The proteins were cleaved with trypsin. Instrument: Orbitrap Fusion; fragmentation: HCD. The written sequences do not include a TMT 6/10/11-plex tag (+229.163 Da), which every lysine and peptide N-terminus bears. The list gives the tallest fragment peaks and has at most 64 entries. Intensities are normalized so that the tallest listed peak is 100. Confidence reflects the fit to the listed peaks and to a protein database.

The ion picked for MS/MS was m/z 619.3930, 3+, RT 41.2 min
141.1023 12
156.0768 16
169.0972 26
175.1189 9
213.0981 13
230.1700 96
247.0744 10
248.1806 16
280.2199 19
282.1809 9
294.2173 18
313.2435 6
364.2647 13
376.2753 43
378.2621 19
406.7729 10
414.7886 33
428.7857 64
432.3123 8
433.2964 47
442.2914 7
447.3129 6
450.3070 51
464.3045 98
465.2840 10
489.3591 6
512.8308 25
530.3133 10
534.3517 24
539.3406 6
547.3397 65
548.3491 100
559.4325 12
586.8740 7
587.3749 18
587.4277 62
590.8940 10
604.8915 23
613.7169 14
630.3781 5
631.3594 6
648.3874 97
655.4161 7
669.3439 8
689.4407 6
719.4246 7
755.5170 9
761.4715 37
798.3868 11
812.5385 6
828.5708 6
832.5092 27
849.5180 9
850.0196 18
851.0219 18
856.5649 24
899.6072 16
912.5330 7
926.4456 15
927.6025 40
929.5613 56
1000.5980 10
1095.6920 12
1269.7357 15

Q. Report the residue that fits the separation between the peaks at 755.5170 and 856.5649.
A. They sit 101.0479 apart, and that matches threonine (T) (residue mass 101.0477).

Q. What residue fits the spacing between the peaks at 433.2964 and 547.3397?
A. Gap 114.0433: asparagine (N), residue mass 114.0429.

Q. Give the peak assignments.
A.
m/z 141.1023: int. PA-CO
m/z 169.0972: int. PA
m/z 230.1700: whole tag
m/z 282.1809: int. PAL
m/z 294.2173: b1++
m/z 376.2753: y1
m/z 378.2621: b3++
m/z 428.7857: b4++
m/z 433.2964: y2
m/z 464.3045: b5++
m/z 465.2840: y7++
m/z 512.8308: b6++
m/z 530.3133: y3-NH3
m/z 539.3406: b7-H2O++
m/z 547.3397: y3
m/z 548.3491: b7++
m/z 559.4325: a1
m/z 587.4277: b1
m/z 604.8915: b8++
m/z 613.7169: prec-NH3+++
m/z 630.3781: y4-H2O
m/z 631.3594: y4-NH3
m/z 648.3874: y4
m/z 655.4161: b9++
m/z 755.5170: b3
m/z 761.4715: y5
m/z 828.5708: a4
m/z 832.5092: y6
m/z 856.5649: b4
m/z 899.6072: a5
m/z 912.5330: y7-NH3
m/z 927.6025: b5
m/z 929.5613: y7
m/z 1000.5980: y8
m/z 1095.6920: b7
m/z 1269.7357: y11

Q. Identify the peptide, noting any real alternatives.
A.
1. KPATAPALTNGK: 99%

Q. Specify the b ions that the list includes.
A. b1, b3, b4, b5, b6, b7, b8 and b9.

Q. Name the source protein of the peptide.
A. Nopp140, isoform E (Nopp140, M9PFZ1), residues 84 to 95.

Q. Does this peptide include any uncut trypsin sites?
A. No missed cleavages.

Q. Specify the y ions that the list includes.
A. y1, y2, y3, y4, y5, y6, y7, y8 and y11.